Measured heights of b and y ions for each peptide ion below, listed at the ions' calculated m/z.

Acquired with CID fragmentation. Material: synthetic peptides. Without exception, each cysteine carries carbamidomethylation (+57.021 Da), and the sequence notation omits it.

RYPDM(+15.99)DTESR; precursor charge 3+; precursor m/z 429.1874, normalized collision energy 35
895.361;2 = b7+
869.331;2 = y7+
794.314;12 = b6+
754.304;2 = y6+
679.287;24 = b5+
607.268;147 = y5+
556.222;29 = b9++
532.251;70 = b4+
512.706;27 = b8++
492.241;68 = y4+
483.695;18 = y8++
448.184;225 = b7++
435.169;1 = y7++
417.224;999 = b3+
397.661;101 = b6++
391.194;155 = y3+
377.655;38 = y6++
340.147;306 = b5++
320.172;42 = b2+
304.138;21 = y5++
262.151;54 = y2+
246.624;20 = y4++
175.119;18 = y1+

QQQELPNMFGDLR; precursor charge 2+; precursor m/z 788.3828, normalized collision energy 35
1447.700;1 = y12+
1401.647;7 = b12+
1319.641;51 = y11+
1288.563;27 = b11+
1191.583;49 = y10+
1173.536;7 = b10+
1116.514;21 = b9+
1062.540;131 = y9+
969.446;14 = b8+
949.456;999 = y8+
852.403;17 = y7+
838.405;7 = b7+
738.360;38 = y6+
724.362;20 = b6+
724.354;20 = y12++
660.324;31 = y11++
627.310;94 = b5+
607.320;91 = y5+
596.295;1 = y10++
531.774;4 = y9++
514.226;16 = b4+
475.232;8 = y8++
460.251;65 = y4+
403.230;6 = y3+
385.183;7 = b3+
288.203;66 = y2+
257.124;15 = b2+

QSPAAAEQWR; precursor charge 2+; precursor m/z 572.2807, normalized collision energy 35
1015.496;13 = y9+
969.442;23 = b9+
928.464;414 = y8+
831.411;23 = y7+
783.363;17 = b8+
760.374;186 = y6+
689.337;485 = y5+
655.305;36 = b7+
618.299;492 = y4+
526.262;35 = b6+
508.251;43 = y9++
489.257;184 = y3+
464.735;999 = y8++
455.225;41 = b5+
416.209;6 = y7++
384.188;14 = b4+
361.198;136 = y2+
345.172;3 = y5++
313.151;10 = b3+
216.098;95 = b2+
175.119;40 = y1+

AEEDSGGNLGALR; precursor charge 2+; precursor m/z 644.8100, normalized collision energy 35
1114.501;194 = b12+
1088.533;405 = y11+
1001.417;159 = b11+
959.490;539 = y10+
930.380;86 = b10+
873.358;433 = b9+
844.464;621 = y9+
760.274;143 = b8+
757.432;797 = y8+
700.410;392 = y7+
609.291;86 = y12++
589.210;169 = b6+
544.770;608 = y11++
532.189;318 = b5+
529.346;347 = y5+
445.157;196 = b4+
422.735;29 = y9++
416.262;999 = y4+
379.219;2 = y8++
359.240;236 = y3+
330.130;125 = b3+
288.203;280 = y2+
201.087;154 = b2+

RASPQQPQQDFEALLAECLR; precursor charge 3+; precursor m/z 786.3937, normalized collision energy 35
1689.827;10 = y14+
1464.715;9 = y12+
1412.655;3 = b12+
1336.657;17 = y11+
1283.613;19 = b11+
1221.630;9 = y10+
1136.544;21 = b10+
1101.036;13 = y19++
1092.031;389 = b19++
1074.561;72 = y9+
1065.518;16 = y18++
1022.002;36 = y17++
973.475;24 = y16++
955.474;349 = b17++
945.519;155 = y8+
909.446;37 = y15++
893.459;42 = b8+
890.952;999 = b16++
874.482;197 = y7+
845.417;254 = y14++
798.892;228 = b14++
765.400;87 = b7+
761.397;430 = y6+
742.350;363 = b13++
706.831;88 = b12++
668.347;239 = b6+
648.313;937 = y5+
642.310;116 = b11++
611.318;34 = y10++
577.276;695 = y4+
568.776;29 = b10++
540.289;44 = b5+
537.784;15 = y9++
473.263;12 = y8++
448.234;248 = y3+
447.233;7 = b8++
412.230;3 = b4+
383.204;16 = b7++
381.202;12 = y6++
334.677;14 = b6++
315.178;20 = b3+
289.142;38 = y4++
288.203;44 = y2+
228.146;5 = b2+

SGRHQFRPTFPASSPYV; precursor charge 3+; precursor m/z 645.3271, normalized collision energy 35
1368.695;1 = y12+
1221.626;1 = y11+
1067.549;1 = b9+
1065.525;5 = y10+
908.948;999 = b16++
895.460;4 = y15++
869.449;3 = b7+
867.425;7 = y8+
827.416;11 = b15++
817.410;4 = y14++
778.889;857 = b14++
748.880;8 = y13++
735.373;212 = b13++
720.356;59 = y7+
713.348;5 = b6+
691.857;117 = b12++
684.851;4 = y12++
656.339;5 = b11++
623.304;20 = y6+
611.317;8 = y11++
607.812;120 = b10++
566.279;5 = b5+
552.266;128 = y5+
534.278;13 = b9++
483.754;4 = b8++
465.234;65 = y4+
438.221;3 = b4+
435.228;23 = b7++
378.202;336 = y3+
357.178;2 = b6++
301.162;3 = b3+
281.150;27 = y2+

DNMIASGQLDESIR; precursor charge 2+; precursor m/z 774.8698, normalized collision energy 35
1374.621;45 = b13+
1319.662;12 = y12+
1261.536;27 = b12+
1188.622;179 = y11+
1174.505;94 = b11+
1075.538;999 = y10+
1045.462;66 = b10+
1004.501;745 = y9+
930.435;148 = b9+
917.469;515 = y8+
860.447;121 = y7+
817.351;67 = b8+
732.389;224 = y6+
717.356;7 = y13++
689.292;29 = b7+
660.335;135 = y12++
632.271;93 = b6+
619.305;271 = y5+
594.815;55 = y11++
545.239;144 = b5+
538.273;11 = y10++
504.278;112 = y4+
502.754;3 = y9++
474.202;206 = b4+
459.238;1 = y8++
375.235;113 = y3+
361.118;246 = b3+
288.203;22 = y2+
230.077;76 = b2+

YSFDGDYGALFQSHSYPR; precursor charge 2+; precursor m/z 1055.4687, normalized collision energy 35
1946.867;2 = y17+
1935.818;40 = b17+
1859.835;5 = y16+
1838.766;239 = b16+
1712.766;40 = y15+
1675.702;137 = b15+
1597.739;170 = y14+
1588.670;177 = b14+
1540.718;49 = y13+
1451.611;73 = b13+
1425.691;691 = y12+
1364.579;161 = b12+
1262.628;728 = y11+
1236.521;97 = b11+
1205.606;247 = y10+
1134.569;701 = y9+
1089.452;125 = b10+
1021.485;999 = y8+
976.368;161 = b9+
973.937;144 = y17++
968.413;75 = b17++
930.421;290 = y16++
905.331;91 = b8+
874.417;619 = y7+
856.887;261 = y15++
848.310;94 = b7+
838.355;91 = b15++
799.373;859 = y14++
794.839;51 = b14++
770.863;44 = y13++
746.358;869 = y6+
713.349;227 = y12++
685.246;140 = b6+
659.326;269 = y5+
631.817;49 = y11++
603.307;25 = y10++
570.219;12 = b5+
567.788;57 = y9++
522.267;299 = y4+
513.198;67 = b4+
435.235;219 = y3+

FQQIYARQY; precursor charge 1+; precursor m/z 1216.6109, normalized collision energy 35
1069.542;53 = y8+
1035.537;496 = b8+
941.484;83 = y7+
907.478;999 = b7+
813.425;109 = y6+
751.377;110 = b6+
700.341;80 = y5+
680.340;110 = b5+
537.278;55 = y4+
517.277;114 = b4+
466.241;68 = y3+
404.193;149 = b3+

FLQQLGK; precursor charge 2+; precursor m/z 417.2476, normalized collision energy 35
687.382;38 = b6+
686.420;82 = y6+
630.361;72 = b5+
573.336;999 = y5+
517.277;23 = b4+
445.277;132 = y4+
389.218;63 = b3+
343.713;14 = y6++
317.218;50 = y3+
287.171;12 = y5++
261.160;335 = b2+
223.142;1 = y4++
204.134;82 = y2+
147.113;10 = y1+

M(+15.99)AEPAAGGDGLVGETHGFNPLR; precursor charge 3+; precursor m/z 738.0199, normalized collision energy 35
1625.803;1 = y16+
1568.782;1 = y15+
1396.733;8 = y13+
1271.557;1 = b14+
1226.628;1 = y11+
1142.515;1 = b13+
1127.559;6 = y10+
1085.493;2 = b12+
1070.538;1 = y9+
1033.009;14 = y21++
1019.470;3 = b21++
997.490;86 = y20++
986.425;1 = b11+
962.928;1 = b20++
941.495;3 = y8+
932.969;999 = y19++
884.442;13 = y18++
848.924;50 = y17++
840.448;3 = y7+
816.319;3 = b9+
813.405;103 = y16++
784.894;13 = y15++
783.846;1 = b17++
756.384;5 = y14++
703.389;7 = y6+
701.292;1 = b8+
698.870;12 = y13++
670.359;1 = y12++
646.367;3 = y5+
644.271;3 = b7+
587.249;20 = b6+
564.283;13 = y10++
535.773;2 = y9++
516.212;8 = b5+
499.299;3 = y4+
471.251;2 = y8++
445.175;1 = b4+
385.256;2 = y3+
352.198;1 = y6++
348.122;100 = b3+
288.203;1 = y2+
250.153;1 = y4++
219.080;20 = b2+

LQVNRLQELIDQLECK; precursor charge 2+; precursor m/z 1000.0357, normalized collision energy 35
1852.959;25 = b15+
1757.921;17 = y14+
1692.928;380 = b14+
1658.853;16 = y13+
1563.885;206 = b13+
1544.810;13 = y12+
1450.801;227 = b12+
1388.709;55 = y11+
1322.743;999 = b11+
1275.625;37 = y10+
1207.716;628 = b10+
1147.566;107 = y9+
1094.632;270 = b9+
1018.524;157 = y8+
981.548;370 = b8+
943.494;26 = y15++
926.983;28 = b15++
905.440;199 = y7+
852.505;221 = b7+
846.968;10 = b14++
829.930;69 = y13++
792.356;402 = y6+
782.446;40 = b13++
772.909;27 = y12++
725.904;59 = b12++
724.446;66 = b6+
677.329;349 = y5+
638.316;7 = y10++
611.362;62 = b5+
604.362;37 = b10++
574.287;1 = y9++
549.270;112 = y4+
547.819;35 = b9++
509.766;3 = y8++
491.277;13 = b8++
455.261;9 = b4+
436.186;53 = y3+
341.218;3 = b3+
307.143;113 = y2+